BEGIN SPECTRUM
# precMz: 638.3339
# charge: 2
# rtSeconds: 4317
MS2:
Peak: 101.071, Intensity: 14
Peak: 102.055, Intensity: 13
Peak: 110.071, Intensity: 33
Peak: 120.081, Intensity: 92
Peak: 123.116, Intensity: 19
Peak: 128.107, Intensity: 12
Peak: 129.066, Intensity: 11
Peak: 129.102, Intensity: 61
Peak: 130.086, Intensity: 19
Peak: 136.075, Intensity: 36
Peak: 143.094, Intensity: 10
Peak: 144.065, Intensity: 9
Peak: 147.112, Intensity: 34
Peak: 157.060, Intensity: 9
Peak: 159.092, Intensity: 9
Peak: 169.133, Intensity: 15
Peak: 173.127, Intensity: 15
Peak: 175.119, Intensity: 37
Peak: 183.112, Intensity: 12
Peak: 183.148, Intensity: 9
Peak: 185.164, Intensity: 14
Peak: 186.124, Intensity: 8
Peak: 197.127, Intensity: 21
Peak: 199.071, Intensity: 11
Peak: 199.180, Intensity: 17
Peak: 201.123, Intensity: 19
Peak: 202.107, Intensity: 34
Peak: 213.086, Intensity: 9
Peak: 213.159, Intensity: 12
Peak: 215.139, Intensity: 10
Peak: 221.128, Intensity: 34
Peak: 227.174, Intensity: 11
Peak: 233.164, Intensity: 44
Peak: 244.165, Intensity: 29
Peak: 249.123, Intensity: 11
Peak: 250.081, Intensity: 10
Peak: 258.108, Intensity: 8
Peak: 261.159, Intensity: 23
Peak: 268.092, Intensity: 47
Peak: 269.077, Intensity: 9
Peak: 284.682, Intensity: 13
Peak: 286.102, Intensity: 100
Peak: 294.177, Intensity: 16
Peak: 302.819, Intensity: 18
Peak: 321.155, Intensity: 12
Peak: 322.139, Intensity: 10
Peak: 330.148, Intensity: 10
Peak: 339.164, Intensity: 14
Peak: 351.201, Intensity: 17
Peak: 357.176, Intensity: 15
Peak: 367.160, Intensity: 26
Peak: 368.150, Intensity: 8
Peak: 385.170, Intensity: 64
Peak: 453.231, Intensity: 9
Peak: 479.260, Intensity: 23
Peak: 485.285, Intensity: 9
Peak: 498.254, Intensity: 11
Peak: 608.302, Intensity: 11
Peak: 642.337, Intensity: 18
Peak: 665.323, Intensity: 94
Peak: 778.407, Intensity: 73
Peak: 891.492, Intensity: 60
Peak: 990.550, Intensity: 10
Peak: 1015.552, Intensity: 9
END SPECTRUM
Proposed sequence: [Acetyl]-ENVLIGEGAGFK (0.80); none of these (0.20)
Peaks accounted for: 101.071 -> internal-GA-CO | 102.055 -> E immonium | 120.081 -> F immonium | 129.066 -> internal-GA | 129.102 -> y1-H2O | 130.086 -> y1-NH3 | 144.065 -> a1 | 147.112 -> y1 | 185.164 -> internal-VL-CO | 199.180 -> internal-LI-CO | 213.159 -> internal-VL | 227.174 -> internal-LI | 258.108 -> a2 | 268.092 -> b2-H2O | 269.077 -> b2-NH3 | 286.102 -> b2 | 294.177 -> y2 | 351.201 -> y3 | 357.176 -> a3 | 367.160 -> b3-H2O | 385.170 -> b3 | 479.260 -> y5 | 498.254 -> b4 | 608.302 -> y6 | 665.323 -> y7 | 778.407 -> y8 | 891.492 -> y9 | 990.550 -> y10

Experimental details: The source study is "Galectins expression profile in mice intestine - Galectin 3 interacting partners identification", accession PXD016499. Sample: Mus musculus. Recorded for this sample: strain: C57BL/6; material: jejunum enterocytes. Enzyme: trypsin. Fragmentation | HCD.